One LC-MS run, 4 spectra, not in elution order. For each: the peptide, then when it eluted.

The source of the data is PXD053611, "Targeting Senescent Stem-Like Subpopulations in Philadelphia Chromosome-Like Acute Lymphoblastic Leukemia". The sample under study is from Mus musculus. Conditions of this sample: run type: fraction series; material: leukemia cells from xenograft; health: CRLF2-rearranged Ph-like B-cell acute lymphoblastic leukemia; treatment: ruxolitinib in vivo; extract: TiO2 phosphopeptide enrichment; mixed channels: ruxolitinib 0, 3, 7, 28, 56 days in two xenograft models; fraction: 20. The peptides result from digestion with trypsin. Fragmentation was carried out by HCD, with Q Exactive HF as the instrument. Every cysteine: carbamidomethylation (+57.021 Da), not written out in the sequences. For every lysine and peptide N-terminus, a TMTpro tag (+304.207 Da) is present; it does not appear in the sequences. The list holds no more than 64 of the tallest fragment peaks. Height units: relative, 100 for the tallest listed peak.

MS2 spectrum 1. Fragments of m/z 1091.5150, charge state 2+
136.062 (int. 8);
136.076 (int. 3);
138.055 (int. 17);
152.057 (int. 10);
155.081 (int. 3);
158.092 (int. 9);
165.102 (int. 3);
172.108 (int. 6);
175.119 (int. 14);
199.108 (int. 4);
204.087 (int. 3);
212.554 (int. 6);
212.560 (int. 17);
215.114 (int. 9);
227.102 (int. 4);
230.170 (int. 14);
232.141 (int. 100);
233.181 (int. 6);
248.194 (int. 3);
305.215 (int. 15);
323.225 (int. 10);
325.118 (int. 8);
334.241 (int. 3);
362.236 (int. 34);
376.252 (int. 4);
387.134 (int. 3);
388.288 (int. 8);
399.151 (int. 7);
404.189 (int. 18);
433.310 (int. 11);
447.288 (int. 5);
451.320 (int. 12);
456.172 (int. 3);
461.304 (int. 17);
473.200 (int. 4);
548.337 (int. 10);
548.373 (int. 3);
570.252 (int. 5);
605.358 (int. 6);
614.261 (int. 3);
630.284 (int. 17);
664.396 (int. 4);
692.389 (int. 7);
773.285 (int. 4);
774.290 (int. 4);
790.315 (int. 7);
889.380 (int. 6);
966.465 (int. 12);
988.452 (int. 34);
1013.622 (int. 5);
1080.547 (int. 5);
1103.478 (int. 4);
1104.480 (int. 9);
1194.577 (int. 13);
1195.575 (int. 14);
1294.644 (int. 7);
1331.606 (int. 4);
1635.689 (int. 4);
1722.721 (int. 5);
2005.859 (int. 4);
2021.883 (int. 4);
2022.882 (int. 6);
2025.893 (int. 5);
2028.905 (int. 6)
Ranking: {"GVSGSCNIDVVCPEGDGR": "confident"}
Identified fragments:
136.062 (int. 8) n/a;
136.076 (int. 3) n/a;
138.055 (int. 17) n/a;
152.057 (int. 10) n/a;
155.081 (int. 3) n/a;
158.092 (int. 9) y1-NH3;
165.102 (int. 3) n/a;
172.108 (int. 6) n/a;
175.119 (int. 14) y1;
199.108 (int. 4) int. PE-CO;
204.087 (int. 3) n/a;
212.554 (int. 6) n/a;
212.560 (int. 17) n/a;
215.114 (int. 9) y2-NH3;
227.102 (int. 4) int. PE;
230.170 (int. 14) n/a;
232.141 (int. 100) y2;
233.181 (int. 6) n/a;
248.194 (int. 3) n/a;
305.215 (int. 15) whole tag;
323.225 (int. 10) n/a;
325.118 (int. 8) n/a;
334.241 (int. 3) a1;
362.236 (int. 34) b1;
376.252 (int. 4) n/a;
387.134 (int. 3) int. CPE;
388.288 (int. 8) n/a;
399.151 (int. 7) int. PEGD;
404.189 (int. 18) y4;
433.310 (int. 11) a2;
447.288 (int. 5) n/a;
451.320 (int. 12) n/a;
456.172 (int. 3) int. PEGDG;
461.304 (int. 17) b2;
473.200 (int. 4) n/a;
548.337 (int. 10) b3;
548.373 (int. 3) n/a;
570.252 (int. 5) n/a;
605.358 (int. 6) b4;
614.261 (int. 3) n/a;
630.284 (int. 17) y6;
664.396 (int. 4) a5;
692.389 (int. 7) b5;
773.285 (int. 4) y7-NH3;
774.290 (int. 4) n/a;
790.315 (int. 7) y7;
889.380 (int. 6) y8;
966.465 (int. 12) b7;
988.452 (int. 34) y9;
1013.622 (int. 5) n/a;
1080.547 (int. 5) n/a;
1103.478 (int. 4) y10;
1104.480 (int. 9) n/a;
1194.577 (int. 13) b9;
1195.575 (int. 14) b9 iso1;
1294.644 (int. 7) n/a;
1331.606 (int. 4) n/a;
1635.689 (int. 4) n/a;
1722.721 (int. 5) n/a;
2005.859 (int. 4) n/a;
2021.883 (int. 4) n/a;
2022.882 (int. 6) n/a;
2025.893 (int. 5) n/a;
2028.905 (int. 6) n/a
RT (min): 55.1

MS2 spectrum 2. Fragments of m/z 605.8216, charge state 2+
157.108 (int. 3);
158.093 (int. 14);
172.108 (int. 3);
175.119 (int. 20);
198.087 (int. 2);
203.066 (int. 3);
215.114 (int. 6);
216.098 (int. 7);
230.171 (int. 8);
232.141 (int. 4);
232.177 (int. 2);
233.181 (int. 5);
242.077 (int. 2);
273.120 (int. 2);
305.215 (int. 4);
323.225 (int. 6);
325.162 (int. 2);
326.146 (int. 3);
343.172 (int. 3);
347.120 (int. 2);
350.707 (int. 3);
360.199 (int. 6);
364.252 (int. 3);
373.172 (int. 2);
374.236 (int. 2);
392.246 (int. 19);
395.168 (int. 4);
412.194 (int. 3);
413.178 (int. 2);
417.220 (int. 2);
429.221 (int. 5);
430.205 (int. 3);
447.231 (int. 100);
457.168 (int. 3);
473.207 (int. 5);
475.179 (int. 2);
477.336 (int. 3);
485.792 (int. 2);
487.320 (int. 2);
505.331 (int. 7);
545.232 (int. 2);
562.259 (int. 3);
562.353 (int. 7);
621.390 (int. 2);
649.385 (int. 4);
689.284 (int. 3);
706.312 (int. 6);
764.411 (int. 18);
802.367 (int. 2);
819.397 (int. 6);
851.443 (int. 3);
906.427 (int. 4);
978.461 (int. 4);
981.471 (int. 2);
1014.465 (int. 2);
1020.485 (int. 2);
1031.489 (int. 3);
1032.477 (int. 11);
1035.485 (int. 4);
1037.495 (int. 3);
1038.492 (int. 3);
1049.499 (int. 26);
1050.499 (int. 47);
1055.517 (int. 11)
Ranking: {"SIGSDSQGR": "confident"}
Identified fragments:
157.108 (int. 3) y1-H2O;
158.093 (int. 14) y1-NH3;
172.108 (int. 3) n/a;
175.119 (int. 20) y1;
198.087 (int. 2) int. SQ-H2O;
203.066 (int. 3) int. SD;
215.114 (int. 6) y2-NH3;
216.098 (int. 7) int. SQ;
230.171 (int. 8) n/a;
232.141 (int. 4) y2;
232.177 (int. 2) n/a;
233.181 (int. 5) n/a;
242.077 (int. 2) n/a;
273.120 (int. 2) y5-NH3 2+;
305.215 (int. 4) whole tag;
323.225 (int. 6) n/a;
325.162 (int. 2) n/a;
326.146 (int. 3) n/a;
343.172 (int. 3) y3-NH3;
347.120 (int. 2) int. GSDS;
350.707 (int. 3) n/a;
360.199 (int. 6) y3;
364.252 (int. 3) a1;
373.172 (int. 2) int. IGSD;
374.236 (int. 2) n/a;
392.246 (int. 19) b1;
395.168 (int. 4) n/a;
412.194 (int. 3) n/a;
413.178 (int. 2) n/a;
417.220 (int. 2) n/a;
429.221 (int. 5) y4-H2O;
430.205 (int. 3) y4-NH3;
447.231 (int. 100) y4;
457.168 (int. 3) n/a;
473.207 (int. 5) n/a;
475.179 (int. 2) n/a;
477.336 (int. 3) a2;
485.792 (int. 2) n/a;
487.320 (int. 2) b2-H2O;
505.331 (int. 7) b2;
545.232 (int. 2) y5-NH3;
562.259 (int. 3) y5;
562.353 (int. 7) b3;
621.390 (int. 2) a4;
649.385 (int. 4) b4;
689.284 (int. 3) y7-NH3;
706.312 (int. 6) y7;
764.411 (int. 18) b5;
802.367 (int. 2) y8-NH3;
819.397 (int. 6) y8;
851.443 (int. 3) b6;
906.427 (int. 4) n/a;
978.461 (int. 4) n/a;
981.471 (int. 2) n/a;
1014.465 (int. 2) n/a;
1020.485 (int. 2) n/a;
1031.489 (int. 3) n/a;
1032.477 (int. 11) n/a;
1035.485 (int. 4) n/a;
1037.495 (int. 3) n/a;
1038.492 (int. 3) n/a;
1049.499 (int. 26) n/a;
1050.499 (int. 47) n/a;
1055.517 (int. 11) n/a
RT (min): 16.4

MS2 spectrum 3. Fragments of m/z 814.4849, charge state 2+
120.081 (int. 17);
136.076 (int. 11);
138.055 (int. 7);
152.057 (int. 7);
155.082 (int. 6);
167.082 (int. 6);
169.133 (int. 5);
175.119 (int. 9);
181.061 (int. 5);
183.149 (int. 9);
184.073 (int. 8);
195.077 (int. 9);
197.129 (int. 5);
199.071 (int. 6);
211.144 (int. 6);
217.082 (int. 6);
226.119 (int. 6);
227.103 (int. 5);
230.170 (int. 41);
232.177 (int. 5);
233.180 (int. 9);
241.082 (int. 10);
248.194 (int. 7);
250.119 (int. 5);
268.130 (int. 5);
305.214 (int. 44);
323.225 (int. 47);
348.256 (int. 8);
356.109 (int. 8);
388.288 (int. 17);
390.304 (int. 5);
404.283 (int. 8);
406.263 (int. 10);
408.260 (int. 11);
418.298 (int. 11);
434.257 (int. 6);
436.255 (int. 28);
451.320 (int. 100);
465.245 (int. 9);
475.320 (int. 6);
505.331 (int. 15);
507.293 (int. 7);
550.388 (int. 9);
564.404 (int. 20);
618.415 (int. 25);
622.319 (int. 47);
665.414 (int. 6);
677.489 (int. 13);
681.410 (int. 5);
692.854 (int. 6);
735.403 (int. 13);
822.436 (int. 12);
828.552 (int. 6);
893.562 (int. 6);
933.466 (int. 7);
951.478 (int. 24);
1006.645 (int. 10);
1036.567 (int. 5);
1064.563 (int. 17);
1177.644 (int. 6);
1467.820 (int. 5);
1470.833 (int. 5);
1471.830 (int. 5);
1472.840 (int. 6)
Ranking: {"MADLSELLK": "confident"}
Identified fragments:
120.081 (int. 17) n/a;
136.076 (int. 11) n/a;
138.055 (int. 7) n/a;
152.057 (int. 7) n/a;
155.082 (int. 6) n/a;
167.082 (int. 6) n/a;
169.133 (int. 5) n/a;
175.119 (int. 9) n/a;
181.061 (int. 5) n/a;
183.149 (int. 9) n/a;
184.073 (int. 8) n/a;
195.077 (int. 9) n/a;
197.129 (int. 5) n/a;
199.071 (int. 6) n/a;
211.144 (int. 6) n/a;
217.082 (int. 6) n/a;
226.119 (int. 6) n/a;
227.103 (int. 5) n/a;
230.170 (int. 41) n/a;
232.177 (int. 5) n/a;
233.180 (int. 9) n/a;
241.082 (int. 10) n/a;
248.194 (int. 7) n/a;
250.119 (int. 5) n/a;
268.130 (int. 5) n/a;
305.214 (int. 44) whole tag;
323.225 (int. 47) n/a;
348.256 (int. 8) n/a;
356.109 (int. 8) n/a;
388.288 (int. 17) n/a;
390.304 (int. 5) n/a;
404.283 (int. 8) n/a;
406.263 (int. 10) n/a;
408.260 (int. 11) a1;
418.298 (int. 11) n/a;
434.257 (int. 6) n/a;
436.255 (int. 28) b1;
451.320 (int. 100) y1;
465.245 (int. 9) n/a;
475.320 (int. 6) n/a;
505.331 (int. 15) n/a;
507.293 (int. 7) b2;
550.388 (int. 9) n/a;
564.404 (int. 20) y2;
618.415 (int. 25) n/a;
622.319 (int. 47) b3;
665.414 (int. 6) n/a;
677.489 (int. 13) y3;
681.410 (int. 5) n/a;
692.854 (int. 6) n/a;
735.403 (int. 13) b4;
822.436 (int. 12) b5;
828.552 (int. 6) n/a;
893.562 (int. 6) y5;
933.466 (int. 7) b6-H2O;
951.478 (int. 24) b6;
1006.645 (int. 10) y6;
1036.567 (int. 5) a7;
1064.563 (int. 17) b7;
1177.644 (int. 6) b8;
1467.820 (int. 5) n/a;
1470.833 (int. 5) n/a;
1471.830 (int. 5) n/a;
1472.840 (int. 6) n/a
RT (min): 103.4

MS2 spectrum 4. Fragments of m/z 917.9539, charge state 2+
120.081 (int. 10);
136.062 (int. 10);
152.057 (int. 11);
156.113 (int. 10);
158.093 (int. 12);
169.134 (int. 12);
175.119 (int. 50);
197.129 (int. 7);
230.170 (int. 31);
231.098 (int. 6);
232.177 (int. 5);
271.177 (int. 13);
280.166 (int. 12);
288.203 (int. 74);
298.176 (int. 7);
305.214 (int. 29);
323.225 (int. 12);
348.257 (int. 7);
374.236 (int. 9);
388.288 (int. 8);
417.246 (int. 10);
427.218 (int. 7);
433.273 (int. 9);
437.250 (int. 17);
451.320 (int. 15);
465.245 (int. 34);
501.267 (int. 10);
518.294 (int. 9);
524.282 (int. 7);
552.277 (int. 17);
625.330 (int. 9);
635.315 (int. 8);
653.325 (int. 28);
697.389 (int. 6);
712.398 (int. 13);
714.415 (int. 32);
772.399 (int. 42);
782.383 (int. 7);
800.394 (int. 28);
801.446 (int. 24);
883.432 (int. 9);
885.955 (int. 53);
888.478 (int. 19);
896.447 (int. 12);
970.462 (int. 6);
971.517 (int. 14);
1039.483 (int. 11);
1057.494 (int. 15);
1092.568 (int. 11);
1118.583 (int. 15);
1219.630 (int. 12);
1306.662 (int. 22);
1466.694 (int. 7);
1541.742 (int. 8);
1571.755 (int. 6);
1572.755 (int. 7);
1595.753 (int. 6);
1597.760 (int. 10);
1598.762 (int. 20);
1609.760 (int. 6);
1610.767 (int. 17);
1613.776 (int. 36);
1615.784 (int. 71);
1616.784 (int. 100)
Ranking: {"CSTFM[Oxidation]SSPVTELR": "confident"}
Identified fragments:
120.081 (int. 10) imm(F);
136.062 (int. 10) n/a;
152.057 (int. 11) n/a;
156.113 (int. 10) n/a;
158.093 (int. 12) y1-NH3;
169.134 (int. 12) n/a;
175.119 (int. 50) y1;
197.129 (int. 7) n/a;
230.170 (int. 31) n/a;
231.098 (int. 6) n/a;
232.177 (int. 5) n/a;
271.177 (int. 13) y2-NH3;
280.166 (int. 12) int. PVT-H2O;
288.203 (int. 74) y2;
298.176 (int. 7) int. PVT;
305.214 (int. 29) whole tag;
323.225 (int. 12) n/a;
348.257 (int. 7) n/a;
374.236 (int. 9) n/a;
388.288 (int. 8) n/a;
417.246 (int. 10) y3;
427.218 (int. 7) int. PVTE;
433.273 (int. 9) n/a;
437.250 (int. 17) a1;
451.320 (int. 15) n/a;
465.245 (int. 34) b1;
501.267 (int. 10) y4-NH3;
518.294 (int. 9) y4;
524.282 (int. 7) a2;
552.277 (int. 17) b2;
625.330 (int. 9) a3;
635.315 (int. 8) b3-H2O;
653.325 (int. 28) b3;
697.389 (int. 6) y6-NH3;
712.398 (int. 13) n/a;
714.415 (int. 32) y6;
772.399 (int. 42) a4;
782.383 (int. 7) b4-H2O;
800.394 (int. 28) b4;
801.446 (int. 24) y7;
883.432 (int. 9) b5-CH4SO;
885.955 (int. 53) p-CH4SO 2+;
888.478 (int. 19) y8;
896.447 (int. 12) n/a;
970.462 (int. 6) b6-CH4SO;
971.517 (int. 14) y9-CH4SO;
1039.483 (int. 11) n/a;
1057.494 (int. 15) b7-CH4SO;
1092.568 (int. 11) n/a;
1118.583 (int. 15) y10-CH4SO;
1219.630 (int. 12) y11-CH4SO;
1306.662 (int. 22) y12-CH4SO;
1466.694 (int. 7) n/a;
1541.742 (int. 8) n/a;
1571.755 (int. 6) n/a;
1572.755 (int. 7) n/a;
1595.753 (int. 6) n/a;
1597.760 (int. 10) n/a;
1598.762 (int. 20) n/a;
1609.760 (int. 6) n/a;
1610.767 (int. 17) n/a;
1613.776 (int. 36) n/a;
1615.784 (int. 71) n/a;
1616.784 (int. 100) n/a
RT (min): 65.7